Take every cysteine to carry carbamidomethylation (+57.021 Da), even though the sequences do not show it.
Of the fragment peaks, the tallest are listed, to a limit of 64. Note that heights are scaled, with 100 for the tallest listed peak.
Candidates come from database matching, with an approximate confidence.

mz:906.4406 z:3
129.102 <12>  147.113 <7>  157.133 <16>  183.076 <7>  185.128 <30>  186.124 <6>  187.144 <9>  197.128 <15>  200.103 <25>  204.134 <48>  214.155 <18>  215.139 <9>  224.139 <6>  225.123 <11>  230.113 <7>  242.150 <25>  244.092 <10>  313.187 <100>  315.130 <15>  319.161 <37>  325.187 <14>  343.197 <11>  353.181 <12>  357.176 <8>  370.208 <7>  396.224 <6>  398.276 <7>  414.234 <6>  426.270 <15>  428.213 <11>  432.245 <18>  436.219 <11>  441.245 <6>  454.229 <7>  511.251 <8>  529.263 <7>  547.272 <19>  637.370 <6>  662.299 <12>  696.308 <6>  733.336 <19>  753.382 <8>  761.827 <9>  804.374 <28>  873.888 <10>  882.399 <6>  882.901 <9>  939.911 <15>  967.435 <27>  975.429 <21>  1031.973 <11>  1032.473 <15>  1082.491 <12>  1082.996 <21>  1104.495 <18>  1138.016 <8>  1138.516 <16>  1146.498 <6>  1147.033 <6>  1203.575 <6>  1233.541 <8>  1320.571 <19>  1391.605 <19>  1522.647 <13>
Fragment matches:
129.102,y1-H2O
147.113,y1
157.133,a2
185.128,b2
186.124,y2-H2O
187.144,internal-TL-CO
197.128,internal-TL-H2O
200.103,internal-AQ
204.134,y2
214.155,internal-QL-CO
215.139,internal-TL
230.113,internal-QT
242.150,internal-QL
244.092,internal-DQ
313.187,b3
315.130,internal-ADQ
319.161,y3
325.187,internal-LQT-H2O
343.197,internal-LQT
357.176,internal-DQL
370.208,internal-QLQ
398.276,a4
414.234,y4-H2O
426.270,b4
428.213,internal-LADQ
432.245,y4
441.245,internal-AQLQ
529.263,y5-H2O
547.272,y5
637.370,b6-H2O
662.299,y6
696.308,y13++
733.336,y7
761.827,y14++
804.374,y8
873.888,y16-NH3++
882.399,y16++
882.901,y16++ M+1
939.911,y17++
967.435,y9
975.429,y18++
1031.973,y19++
1032.473,y19++ M+1
1082.491,y20++
1082.996,y20++ M+1
1104.495,y10
1138.016,y21-NH3++
1138.516,y21-NH3++ M+1
1233.541,y11
1320.571,y12
1391.605,y13
1522.647,y14
Proposed peptide: IAQLQTLADQLMASEHYAADDIDGK - 0.99
PTMs: none; Explained intensity: 90%; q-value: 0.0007; Precursor neutral mass: 2716.300 Da; Order taken from the database: I1-A2, Q10-L11

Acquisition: Peptides were generated by digestion with trypsin. Measured on Orbitrap Fusion.